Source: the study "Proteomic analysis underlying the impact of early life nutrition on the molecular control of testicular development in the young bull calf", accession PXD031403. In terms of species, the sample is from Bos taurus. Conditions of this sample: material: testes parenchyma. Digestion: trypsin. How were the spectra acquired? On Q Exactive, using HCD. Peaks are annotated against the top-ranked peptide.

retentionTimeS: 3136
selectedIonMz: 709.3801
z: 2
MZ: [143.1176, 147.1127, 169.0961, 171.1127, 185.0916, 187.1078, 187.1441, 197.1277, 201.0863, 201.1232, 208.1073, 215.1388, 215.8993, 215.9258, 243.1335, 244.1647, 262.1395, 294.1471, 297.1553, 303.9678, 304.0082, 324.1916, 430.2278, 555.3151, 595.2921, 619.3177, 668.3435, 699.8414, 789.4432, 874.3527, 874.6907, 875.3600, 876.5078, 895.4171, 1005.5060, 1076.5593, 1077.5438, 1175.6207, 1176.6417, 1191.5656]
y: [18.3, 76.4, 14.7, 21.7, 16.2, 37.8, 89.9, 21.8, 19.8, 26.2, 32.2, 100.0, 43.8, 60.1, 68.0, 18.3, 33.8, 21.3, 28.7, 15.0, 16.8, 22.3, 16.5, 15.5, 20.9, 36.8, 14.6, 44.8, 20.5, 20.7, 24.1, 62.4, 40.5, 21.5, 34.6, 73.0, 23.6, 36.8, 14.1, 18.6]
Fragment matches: 147.1127 [y1], 215.1388 [a2], 243.1335 [b2], 324.1916 [b3-H2O], 430.2278 [y8-NH3²⁺], 789.4432 [y7], 1005.5060 [y9], 1076.5593 [y10], 1175.6207 [y11]
Rank 1: EIVAESLNNTSIK, probable
Chemical formula: C60H104N16O23
Precursor error: -0.3 ppm
Intensity explained: 33%
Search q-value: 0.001